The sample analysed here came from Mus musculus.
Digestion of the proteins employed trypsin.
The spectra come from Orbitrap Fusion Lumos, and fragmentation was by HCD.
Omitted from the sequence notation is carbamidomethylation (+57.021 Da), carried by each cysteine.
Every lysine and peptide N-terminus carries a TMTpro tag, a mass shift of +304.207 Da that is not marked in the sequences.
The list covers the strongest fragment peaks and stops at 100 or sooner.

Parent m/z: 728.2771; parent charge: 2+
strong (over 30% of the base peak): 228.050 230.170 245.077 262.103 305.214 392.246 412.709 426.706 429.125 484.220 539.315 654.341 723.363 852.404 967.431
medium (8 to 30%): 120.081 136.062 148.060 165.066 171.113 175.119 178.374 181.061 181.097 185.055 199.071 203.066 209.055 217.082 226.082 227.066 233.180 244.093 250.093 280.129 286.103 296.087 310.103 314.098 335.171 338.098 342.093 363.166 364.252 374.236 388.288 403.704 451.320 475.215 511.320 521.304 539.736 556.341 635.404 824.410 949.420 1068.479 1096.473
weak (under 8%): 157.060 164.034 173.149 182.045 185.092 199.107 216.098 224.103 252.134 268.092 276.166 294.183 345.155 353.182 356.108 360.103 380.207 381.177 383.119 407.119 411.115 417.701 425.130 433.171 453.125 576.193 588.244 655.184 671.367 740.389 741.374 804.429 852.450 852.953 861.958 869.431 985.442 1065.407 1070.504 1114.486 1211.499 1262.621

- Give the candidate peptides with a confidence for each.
  SFDS[Phospho]EDENE
Estimated confidence: almost certain, 99%
Lower-ranked matches: none

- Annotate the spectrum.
  120.081 F immonium | 148.060 y1 | 244.093 y2-H2O | 245.077 y2-NH3 | 262.103 y2 | 305.214 intact tag | 364.252 a1 | 392.246 b1 | 511.320 a2 | 521.304 b2-H2O | 539.315 b2 | 654.341 b3 | 723.363 b4-H3PO4 | 852.404 b5-H3PO4 | 967.431 b6-H3PO4 | 1065.407 b6 | 1096.473 b7-H3PO4

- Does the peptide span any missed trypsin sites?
  None.

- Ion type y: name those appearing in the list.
  y1 and y2.

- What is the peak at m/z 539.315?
  It is b2 at m/z 539.315: the first 2 residues (SF), charge 1+.